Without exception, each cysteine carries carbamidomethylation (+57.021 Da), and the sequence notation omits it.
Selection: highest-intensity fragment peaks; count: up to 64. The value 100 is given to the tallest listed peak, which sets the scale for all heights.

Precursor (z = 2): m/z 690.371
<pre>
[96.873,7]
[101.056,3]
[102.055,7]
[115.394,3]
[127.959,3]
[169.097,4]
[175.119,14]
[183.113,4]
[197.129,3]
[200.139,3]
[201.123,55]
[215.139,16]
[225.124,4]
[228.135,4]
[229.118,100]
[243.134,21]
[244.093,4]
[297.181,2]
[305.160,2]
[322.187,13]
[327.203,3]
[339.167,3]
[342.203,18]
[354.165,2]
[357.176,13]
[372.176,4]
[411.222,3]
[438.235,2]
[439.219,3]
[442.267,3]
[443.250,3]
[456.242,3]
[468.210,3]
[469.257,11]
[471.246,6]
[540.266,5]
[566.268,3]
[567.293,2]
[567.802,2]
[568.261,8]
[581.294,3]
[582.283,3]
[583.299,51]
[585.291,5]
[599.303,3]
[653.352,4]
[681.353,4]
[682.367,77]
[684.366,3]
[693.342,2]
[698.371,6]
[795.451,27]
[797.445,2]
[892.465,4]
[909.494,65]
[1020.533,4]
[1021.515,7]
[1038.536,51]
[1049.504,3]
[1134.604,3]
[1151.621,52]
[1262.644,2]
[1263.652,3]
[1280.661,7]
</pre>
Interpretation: VELENLVNFFR, 0.99
Modified residues: none
Theoretical neutral mass: 1378.7245 Da
Cleavages seen: 10 of 10
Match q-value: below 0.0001
Observed mass: 1378.727 Da
Labelled peaks: 175.119: y1; 322.187: y2; 469.257: y3; 583.299: y4; 682.367: y5; 795.451: y6; 909.494: y7; 1038.536: y8; 1151.621: y9; 1280.661: y10; 229.118: b2; 342.203: b3; 471.246: b4; 585.291: b5; 698.371: b6; 797.445: b7; 305.160: y2-NH3; 566.268: y4-NH3; 892.465: y7-NH3; 1020.533: y8-H2O; 1021.515: y8-NH3; 1134.604: y9-NH3; 567.802: y9-NH3 2+; 1262.644: y10-H2O; 568.261: b5-NH3; 201.123: a2; 443.250: a4; 200.139: NL-CO internal; 215.139: EL-CO internal; 225.124: EL-H2O internal; 228.135: NL internal; 243.134: EL internal; 244.093: EN internal; 327.203: NLV internal; 339.167: LEN-H2O internal; 354.165: ELE-H2O internal; 357.176: LEN internal; 372.176: ELE internal; 456.242: ENLV internal; 102.055: imm(E); 1263.652: y10-H2O 13C

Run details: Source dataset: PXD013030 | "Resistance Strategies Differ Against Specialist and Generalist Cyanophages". Sample details: organism: Synechococcus; treatment: cyanophage infection. enzyme=trypsin. Precursors were fragmented using HCD; instrument: Q Exactive.